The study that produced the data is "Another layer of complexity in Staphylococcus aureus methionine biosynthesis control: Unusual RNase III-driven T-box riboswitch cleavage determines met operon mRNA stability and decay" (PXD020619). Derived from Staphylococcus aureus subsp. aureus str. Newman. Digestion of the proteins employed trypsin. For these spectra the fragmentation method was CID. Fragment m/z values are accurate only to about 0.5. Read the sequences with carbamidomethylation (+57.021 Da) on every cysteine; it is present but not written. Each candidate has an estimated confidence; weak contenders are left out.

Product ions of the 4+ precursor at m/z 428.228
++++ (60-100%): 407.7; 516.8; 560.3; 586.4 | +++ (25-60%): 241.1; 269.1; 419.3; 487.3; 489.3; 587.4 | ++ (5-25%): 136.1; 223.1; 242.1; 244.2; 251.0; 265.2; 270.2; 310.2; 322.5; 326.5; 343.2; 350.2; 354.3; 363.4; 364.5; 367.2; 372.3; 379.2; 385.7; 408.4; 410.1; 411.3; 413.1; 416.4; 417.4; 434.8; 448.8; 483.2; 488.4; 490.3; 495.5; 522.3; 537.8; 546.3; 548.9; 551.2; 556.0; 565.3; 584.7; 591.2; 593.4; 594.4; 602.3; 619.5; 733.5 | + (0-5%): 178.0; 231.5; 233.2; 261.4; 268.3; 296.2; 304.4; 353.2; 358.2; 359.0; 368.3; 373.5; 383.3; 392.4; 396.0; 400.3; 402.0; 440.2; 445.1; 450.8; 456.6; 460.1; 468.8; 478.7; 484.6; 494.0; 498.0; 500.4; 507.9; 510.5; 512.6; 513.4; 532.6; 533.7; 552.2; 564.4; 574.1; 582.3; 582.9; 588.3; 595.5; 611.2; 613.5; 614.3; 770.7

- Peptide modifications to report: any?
  No, there is none to report.

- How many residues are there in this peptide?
  The peptide has 14 residues.

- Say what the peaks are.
  379.2 = y6++, 489.3 = y8++ +YG, 546.3 = y9++ +N, 343.2 = b3 +KLT, 619.5 = b5 +FE, 733.5 = b6 +N, 448.8 = b7++ +Y, 407.7 = y7++ or y10+++, 136.1 = imm. Y

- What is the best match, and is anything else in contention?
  {"KLTFENYGLDPEKR": 0.99}